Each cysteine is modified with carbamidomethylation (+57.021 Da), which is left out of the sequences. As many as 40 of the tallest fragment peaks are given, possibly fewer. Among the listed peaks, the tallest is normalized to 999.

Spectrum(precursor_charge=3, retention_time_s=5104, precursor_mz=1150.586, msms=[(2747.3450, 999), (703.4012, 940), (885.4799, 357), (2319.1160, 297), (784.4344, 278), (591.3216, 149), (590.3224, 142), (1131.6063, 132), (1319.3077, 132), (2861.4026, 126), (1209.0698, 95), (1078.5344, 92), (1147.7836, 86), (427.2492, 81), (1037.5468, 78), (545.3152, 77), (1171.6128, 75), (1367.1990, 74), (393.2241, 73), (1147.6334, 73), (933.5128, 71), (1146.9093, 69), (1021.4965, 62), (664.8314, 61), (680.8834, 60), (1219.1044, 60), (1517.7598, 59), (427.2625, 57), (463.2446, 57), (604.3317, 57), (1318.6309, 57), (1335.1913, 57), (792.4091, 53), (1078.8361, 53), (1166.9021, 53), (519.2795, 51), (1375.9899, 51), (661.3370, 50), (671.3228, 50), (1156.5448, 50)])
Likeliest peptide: YDVLVLPPSFPYGGMENPNLTFLTPGVIAGDR 0.60
Observed mass: 3448.736 Da
Marked peaks: 784.4344 y8, 885.4799 y9, 2319.1160 y22, 2747.3450 y26, 590.3224 b5, 703.4012 b6, 1131.6063 b10, 1021.4965 y20-NH3++

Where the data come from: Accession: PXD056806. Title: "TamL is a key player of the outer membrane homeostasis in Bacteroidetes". The sample derives from Flavobacterium johnsoniae. Conditions of this sample: medium: CYE medium. Proteolysis was carried out with trypsin. Spectra from timsTOF Pro.